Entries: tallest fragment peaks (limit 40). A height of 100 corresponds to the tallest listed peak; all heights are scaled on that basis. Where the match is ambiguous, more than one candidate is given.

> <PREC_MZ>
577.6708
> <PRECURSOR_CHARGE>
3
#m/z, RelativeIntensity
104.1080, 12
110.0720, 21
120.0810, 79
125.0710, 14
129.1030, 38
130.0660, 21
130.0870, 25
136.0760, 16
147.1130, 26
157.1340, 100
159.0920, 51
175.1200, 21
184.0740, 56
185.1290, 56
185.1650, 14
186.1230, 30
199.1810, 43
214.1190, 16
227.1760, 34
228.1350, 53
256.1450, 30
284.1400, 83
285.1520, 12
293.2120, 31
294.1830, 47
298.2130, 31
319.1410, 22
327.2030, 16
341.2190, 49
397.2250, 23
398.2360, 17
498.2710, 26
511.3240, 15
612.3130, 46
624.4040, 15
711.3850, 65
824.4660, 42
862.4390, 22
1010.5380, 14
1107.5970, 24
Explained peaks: y1 +K at 147.1130; y2 +F at 294.1830; y4 +GF at 498.2710; y5 +N at 612.3130; y6 +V at 711.3850; y7 +I at 824.4660; y8 +W at 1010.5380; y9 +P at 1107.5970; b2 +AL at 185.1290; b3 +I at 298.2130; b6 +INV at 624.4040; y1-H2O at 129.1030; y1-NH3 at 130.0870; a2 at 157.1340; int(NV-CO) at 186.1230; int(LI-CO) at 199.1810; int(NV) at 214.1190; int(LI) at 227.1760; int(IN) at 228.1350; int(PW-CO) at 256.1450; int(PW) at 284.1400; int(NGF) at 319.1410; int(INV) at 327.2030; int(IIN) at 341.2190; int(PWI) at 397.2250; imm(F) at 120.0810; imm(W) at 159.0920
Peptide candidates:
  ALIINVPWIVNGFFK - 0.99
Modifications: none; Molecular formula: C87H131N19O18; Theoretical neutral mass: 1729.9919 Da; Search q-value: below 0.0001; Protein: CRAL/TRIO domain-containing protein (NCU03596, Q1K7S5); Protein positions: 205-219; Organism: Neurospora crassa; Measured neutral mass: 1729.991 Da

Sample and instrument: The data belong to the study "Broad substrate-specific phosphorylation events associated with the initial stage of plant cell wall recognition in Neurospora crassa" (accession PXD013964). The sample analysed here came from Neurospora crassa. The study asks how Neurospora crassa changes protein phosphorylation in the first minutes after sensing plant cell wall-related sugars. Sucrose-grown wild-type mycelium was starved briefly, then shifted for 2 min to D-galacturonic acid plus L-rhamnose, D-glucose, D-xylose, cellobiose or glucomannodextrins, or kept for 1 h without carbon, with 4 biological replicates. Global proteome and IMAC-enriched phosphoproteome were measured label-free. Conditions of this sample: strain: FGSC 2489; genotype: wild type; medium: Vogel's salts, pre-grown on 2% sucrose; treatment: D-xylose; dose: 2 mM; time: 2 minute. The proteins were cleaved with trypsin. Mass spectrometer used: Q Exactive.